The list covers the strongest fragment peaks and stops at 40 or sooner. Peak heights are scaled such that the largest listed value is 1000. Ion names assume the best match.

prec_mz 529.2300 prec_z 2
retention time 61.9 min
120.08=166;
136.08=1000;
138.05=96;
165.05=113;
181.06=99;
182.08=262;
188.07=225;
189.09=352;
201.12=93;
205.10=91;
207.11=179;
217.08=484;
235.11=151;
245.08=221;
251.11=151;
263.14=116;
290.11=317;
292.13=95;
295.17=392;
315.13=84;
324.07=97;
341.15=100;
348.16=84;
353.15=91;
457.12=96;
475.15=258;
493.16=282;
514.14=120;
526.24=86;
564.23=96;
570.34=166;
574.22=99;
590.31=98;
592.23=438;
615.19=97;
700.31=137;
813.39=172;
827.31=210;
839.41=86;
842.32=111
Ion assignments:
* 182.08 = y1
* 353.15 = y3
* 813.39 = y7
* 245.08 = b2
* 493.16 = b4
* 592.23 = b5
* 475.15 = b4-H2O
* 574.22 = b5-H2O
* 217.08 = a2
* 564.23 = a5
* 348.16 = internal TM[Oxidation]V
* 136.08 = Imm-Y
Best candidate: DETM[Oxidation]VIGNY 99%
Modified residues: oxidation on M4; Monoisotopic mass: 1056.4434 Da; Precursor mass error: +2.0 ppm; Explained intensity: 46%; Backbone bonds with an ion: 5 of 8; Stretches of unproven order: D1-E2, T3-M4, G7-N8

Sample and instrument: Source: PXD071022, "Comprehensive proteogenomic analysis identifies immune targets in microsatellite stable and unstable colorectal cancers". Sample from Homo sapiens. Conditions of this sample: material: primary tumor tissue (large intestine); clinical group: colorectal adenocarcinoma; extract: HLA class I peptides (W6/32 immunoprecipitation). No digest: the peptides were measured without adding a protease. MS used: Orbitrap Ascend.